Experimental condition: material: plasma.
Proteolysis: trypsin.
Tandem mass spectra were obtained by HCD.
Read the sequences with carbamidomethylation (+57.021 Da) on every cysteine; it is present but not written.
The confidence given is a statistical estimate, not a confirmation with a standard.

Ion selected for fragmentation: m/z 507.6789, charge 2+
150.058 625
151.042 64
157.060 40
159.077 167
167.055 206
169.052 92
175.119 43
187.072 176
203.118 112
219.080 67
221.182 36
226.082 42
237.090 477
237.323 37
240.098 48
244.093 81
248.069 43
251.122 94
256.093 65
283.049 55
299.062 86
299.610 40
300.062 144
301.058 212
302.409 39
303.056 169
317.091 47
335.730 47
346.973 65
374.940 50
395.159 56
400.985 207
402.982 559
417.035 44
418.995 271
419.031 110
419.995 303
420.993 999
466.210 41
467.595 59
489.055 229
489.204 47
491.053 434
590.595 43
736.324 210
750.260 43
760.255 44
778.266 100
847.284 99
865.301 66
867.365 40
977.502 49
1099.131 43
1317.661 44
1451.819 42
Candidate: ADGESCSASM
Confidence: confident
Formula: C36H59N11O19S2 | Calculated monoisotopic mass: 1013.3430 Da | Explained intensity: 26% | Cleavages seen: 5 of 9 | Termini: one end was not made by the enzyme | Order not fixed by the main ion series: A1-D2, E4-C6, S7-A8
Peaks accounted for:
150.06 y1
237.09 y2
395.16 y4
187.07 b2
244.09 b3
778.27 b8
865.30 b9
219.08 y2-H2O
226.08 b3-H2O
760.26 b8-H2O
847.28 b9-H2O
159.08 a2